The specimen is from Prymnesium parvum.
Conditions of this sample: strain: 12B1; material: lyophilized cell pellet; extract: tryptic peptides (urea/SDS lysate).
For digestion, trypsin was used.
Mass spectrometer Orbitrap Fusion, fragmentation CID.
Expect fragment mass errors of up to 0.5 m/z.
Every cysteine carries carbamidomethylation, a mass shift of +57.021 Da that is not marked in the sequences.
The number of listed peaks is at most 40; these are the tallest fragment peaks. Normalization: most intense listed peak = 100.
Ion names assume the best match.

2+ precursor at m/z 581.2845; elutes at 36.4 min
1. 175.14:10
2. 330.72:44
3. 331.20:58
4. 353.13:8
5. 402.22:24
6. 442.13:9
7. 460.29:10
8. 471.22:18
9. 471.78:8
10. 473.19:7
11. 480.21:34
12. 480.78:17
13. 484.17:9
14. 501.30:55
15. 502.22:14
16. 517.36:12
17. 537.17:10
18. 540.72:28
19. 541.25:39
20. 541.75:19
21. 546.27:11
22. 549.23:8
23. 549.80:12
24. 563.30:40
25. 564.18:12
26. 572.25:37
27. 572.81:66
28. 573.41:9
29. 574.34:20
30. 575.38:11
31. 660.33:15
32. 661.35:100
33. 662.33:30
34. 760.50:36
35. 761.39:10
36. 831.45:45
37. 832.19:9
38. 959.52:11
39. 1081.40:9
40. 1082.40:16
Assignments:
460.29 → y4
574.34 → y5
661.35 → y6
760.50 → y7
831.45 → y8
959.52 → y9
480.21 → y9++
402.22 → b4
501.30 → b5
484.17 → b5-NH3
473.19 → a5
175.14 → y1 or a2
331.20 → y3 or b3
572.25 → prec-H2O++
502.22 → b5 isotope
662.33 → y6 isotope
761.39 → y7 isotope
Candidates: {"AMQAVSNEGVR": "99%"}
Modified residues: none; Elemental formula: C46H80N16O17S; Precursor mass error: -5.5 ppm; Matched intensity: 54%; Protein match: GS catalytic domain-containing protein (AB1Y20_014018, A0AB34II45); Residues: 194-204; Observed mass: 1160.554 Da